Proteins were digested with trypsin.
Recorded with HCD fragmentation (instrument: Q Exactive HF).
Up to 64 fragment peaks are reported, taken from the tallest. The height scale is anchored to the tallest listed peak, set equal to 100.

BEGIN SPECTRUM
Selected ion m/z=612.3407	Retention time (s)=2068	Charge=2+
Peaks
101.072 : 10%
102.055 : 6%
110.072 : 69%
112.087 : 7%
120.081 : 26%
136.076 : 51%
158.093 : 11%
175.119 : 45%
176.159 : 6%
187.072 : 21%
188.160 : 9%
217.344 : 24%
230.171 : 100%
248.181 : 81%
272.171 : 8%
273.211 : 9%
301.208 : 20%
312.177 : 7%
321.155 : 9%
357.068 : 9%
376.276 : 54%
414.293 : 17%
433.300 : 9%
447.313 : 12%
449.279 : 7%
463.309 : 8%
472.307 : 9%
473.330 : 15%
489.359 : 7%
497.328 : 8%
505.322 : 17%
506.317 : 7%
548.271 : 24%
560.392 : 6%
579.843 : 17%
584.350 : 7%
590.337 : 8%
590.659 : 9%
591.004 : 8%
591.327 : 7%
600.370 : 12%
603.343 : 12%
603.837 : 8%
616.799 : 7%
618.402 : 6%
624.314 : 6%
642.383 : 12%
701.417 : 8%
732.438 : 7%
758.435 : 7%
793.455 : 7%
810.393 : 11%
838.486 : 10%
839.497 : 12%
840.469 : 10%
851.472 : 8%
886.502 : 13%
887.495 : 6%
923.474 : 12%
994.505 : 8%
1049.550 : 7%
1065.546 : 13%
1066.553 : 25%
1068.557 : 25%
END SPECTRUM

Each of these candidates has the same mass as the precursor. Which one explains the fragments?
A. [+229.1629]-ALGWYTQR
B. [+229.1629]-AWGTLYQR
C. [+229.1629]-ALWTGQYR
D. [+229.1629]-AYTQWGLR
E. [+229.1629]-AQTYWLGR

Best fit: C
Matched ions (b and y): 6 for A, 5 for B, 11 for C, 4 for D and 4 for E.

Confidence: 0.99
Marked peaks: tag ion = 230.171 | immonium Y = 136.076 | y1+ = 175.119 | b1+ = 301.208 | b2+ = 414.293 | b6+ = 886.502 | precursor-H2O++ = 603.343 | y7+ = 923.474 | b3+ = 600.370 | y6+ = 810.393 | y1-NH3+ = 158.093 | immonium Q = 101.072 | a1+ = 273.211 | y2-NH3+ = 321.155 | precursor-NH3++ = 603.837 | b4+ = 701.417 | b5+ = 758.435 | b7+ = 1049.550 | immonium R-NH3 = 112.087 | y5+ = 624.314